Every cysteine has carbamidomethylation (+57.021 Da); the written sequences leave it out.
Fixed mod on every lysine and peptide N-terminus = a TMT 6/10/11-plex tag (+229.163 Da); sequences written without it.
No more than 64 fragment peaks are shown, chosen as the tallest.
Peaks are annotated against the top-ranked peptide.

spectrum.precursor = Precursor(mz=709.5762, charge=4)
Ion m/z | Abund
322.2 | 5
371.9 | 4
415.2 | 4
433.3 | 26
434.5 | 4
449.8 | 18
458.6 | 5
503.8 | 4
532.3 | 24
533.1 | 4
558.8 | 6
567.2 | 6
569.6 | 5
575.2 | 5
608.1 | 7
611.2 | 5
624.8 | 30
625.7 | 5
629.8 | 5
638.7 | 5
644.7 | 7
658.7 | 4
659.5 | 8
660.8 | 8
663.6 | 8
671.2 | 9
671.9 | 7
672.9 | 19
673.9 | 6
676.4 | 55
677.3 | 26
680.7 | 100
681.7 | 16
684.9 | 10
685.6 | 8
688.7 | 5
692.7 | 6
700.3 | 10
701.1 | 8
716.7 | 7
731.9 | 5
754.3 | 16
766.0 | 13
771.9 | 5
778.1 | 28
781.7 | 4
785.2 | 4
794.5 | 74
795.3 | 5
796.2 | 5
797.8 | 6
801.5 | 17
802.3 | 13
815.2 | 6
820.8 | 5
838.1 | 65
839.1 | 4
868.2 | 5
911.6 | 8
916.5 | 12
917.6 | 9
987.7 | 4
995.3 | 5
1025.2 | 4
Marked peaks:
322.2,y2
766.0,y13^2+
794.5,y14^2+
838.1,y15^2+
624.8,b9^2+
433.3,y3-H2O
916.5,b7-H3PO4
672.9,b11-H2O^2+
911.6,y7 or y16^2+
685.6,p-H3PO4^4+
917.6,b7-H3PO4 isotope
Potential peptides:
- NVTES(ph)SSFSGGDNPHVLYSPEFR (confidence 40%)
- NVTESS(ph)SFSGGDNPHVLYSPEFR (confidence 30%)
- NVT(ph)ESSSFSGGDNPHVLYSPEFR (confidence 15%)
- NVTESSS(ph)FSGGDNPHVLYSPEFR (confidence 5%)
Localization is not certain.
Protein's organism: Mus musculus

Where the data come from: The sample material stems from Mus musculus. The study asks how striatal RasGRP1 contributes to L-DOPA-induced dyskinesia in a 6-hydroxydopamine lesioned mouse model of Parkinson disease. Striatum from wild type and RasGRP1 knockout mice treated with L-DOPA was analysed by TMT-labelled phosphoproteomics, with both genotypes multiplexed in each plex. Recorded for this sample: material: striatum; treatment: L-DOPA; extract: phosphopeptide enrichment (Fe-NTA). Digested with trypsin. These are CID spectra acquired on Orbitrap Fusion. The fragment scans are low resolution (about ±0.5 m/z).